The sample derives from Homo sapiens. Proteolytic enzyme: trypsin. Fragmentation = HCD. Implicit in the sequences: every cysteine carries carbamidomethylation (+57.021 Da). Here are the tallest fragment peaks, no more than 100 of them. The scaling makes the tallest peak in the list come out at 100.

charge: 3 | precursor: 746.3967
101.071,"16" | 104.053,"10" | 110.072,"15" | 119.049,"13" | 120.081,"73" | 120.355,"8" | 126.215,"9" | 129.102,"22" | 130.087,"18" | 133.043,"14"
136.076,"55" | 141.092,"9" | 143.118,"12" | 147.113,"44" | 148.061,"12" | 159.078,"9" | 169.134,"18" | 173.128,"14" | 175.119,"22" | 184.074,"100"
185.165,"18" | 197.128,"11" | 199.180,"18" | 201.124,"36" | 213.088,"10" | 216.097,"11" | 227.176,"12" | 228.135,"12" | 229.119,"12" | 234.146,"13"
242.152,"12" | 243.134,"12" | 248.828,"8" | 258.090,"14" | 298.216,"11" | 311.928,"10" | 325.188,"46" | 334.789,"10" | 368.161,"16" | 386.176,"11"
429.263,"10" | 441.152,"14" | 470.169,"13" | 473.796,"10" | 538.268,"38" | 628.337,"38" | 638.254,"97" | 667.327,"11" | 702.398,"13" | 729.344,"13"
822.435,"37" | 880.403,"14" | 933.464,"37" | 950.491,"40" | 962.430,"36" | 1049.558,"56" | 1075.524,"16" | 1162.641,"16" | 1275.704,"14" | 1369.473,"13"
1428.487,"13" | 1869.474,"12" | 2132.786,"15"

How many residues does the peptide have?
20 residues in total.

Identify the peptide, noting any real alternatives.
* PCPDPAPVQLIVQFLEQASK - 99%

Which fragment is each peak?
147.113,y1
234.146,y2
822.435,y7
950.491,y8
1049.558,y9
1162.641,y10
702.398,y12++
258.090,b2
470.169,b4
638.254,b6
962.430,b9
1075.524,b10
129.102,y1-H2O
130.087,y1-NH3
933.464,y8-NH3
325.188,internal PVQ
101.071,imm(Q)
120.081,imm(F)
133.043,imm(C(cam))

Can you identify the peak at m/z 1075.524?
m/z 1075.524 is assigned as b10, that is, the first 10 residues (PCPDPAPVQL), charge 1+.

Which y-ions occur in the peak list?
y1, y2, y7, y8, y9, y10 and y12.

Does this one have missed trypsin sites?
It has none.

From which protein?
Integrator complex subunit 8 (INTS8, Q75QN2), residues 41 to 60.